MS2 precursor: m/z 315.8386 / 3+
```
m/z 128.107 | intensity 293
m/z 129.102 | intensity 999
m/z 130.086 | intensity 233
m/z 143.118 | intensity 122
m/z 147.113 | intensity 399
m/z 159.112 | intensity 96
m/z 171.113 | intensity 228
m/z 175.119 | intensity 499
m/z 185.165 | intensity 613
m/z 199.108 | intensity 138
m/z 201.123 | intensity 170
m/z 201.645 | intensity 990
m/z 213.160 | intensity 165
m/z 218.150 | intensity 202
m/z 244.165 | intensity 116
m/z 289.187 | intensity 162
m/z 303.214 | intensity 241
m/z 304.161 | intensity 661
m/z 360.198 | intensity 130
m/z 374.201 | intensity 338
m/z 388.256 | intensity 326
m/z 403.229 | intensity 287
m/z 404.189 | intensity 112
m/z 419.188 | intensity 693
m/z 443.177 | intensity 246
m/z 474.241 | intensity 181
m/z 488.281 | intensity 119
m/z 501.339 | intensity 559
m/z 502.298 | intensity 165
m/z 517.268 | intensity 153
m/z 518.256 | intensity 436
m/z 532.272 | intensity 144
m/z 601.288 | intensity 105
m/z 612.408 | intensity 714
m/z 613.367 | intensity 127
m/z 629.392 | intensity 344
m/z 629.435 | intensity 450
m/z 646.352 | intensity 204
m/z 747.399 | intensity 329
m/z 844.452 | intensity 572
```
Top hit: TPTEDVKR
Conf.: 99%
Next best: n/a
Elemental formula: C39H68N12O15 | Precursor mass error: +1.3 ppm | Intensity explained: 29% | Bond coverage: 6 of 7 | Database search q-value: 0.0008 | Residues the ladder does not order: E4-D5
Fragment assignments: 171.113 a2, 175.119 y1, 199.108 b2, 201.645 y3^2, 303.214 y2, 374.201 y6^2, 443.177 PTED internal, 646.352 y5, 747.399 y6, 844.452 y7

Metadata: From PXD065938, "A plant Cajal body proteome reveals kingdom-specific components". Material from Nicotiana benthamiana was analysed. Experimental condition: material: leaf nuclear fractions and isolated Cajal bodies; extract: fluorescence-activated sorted nuclei and particles, crosslink reversed; method: label-free, Orbitrap Exploris 480, top20 HCD; pooled peak list. Protease for the digest: trypsin. Peaks come from MaxQuant's processed lists, in which most multiply charged fragments are given as 1+.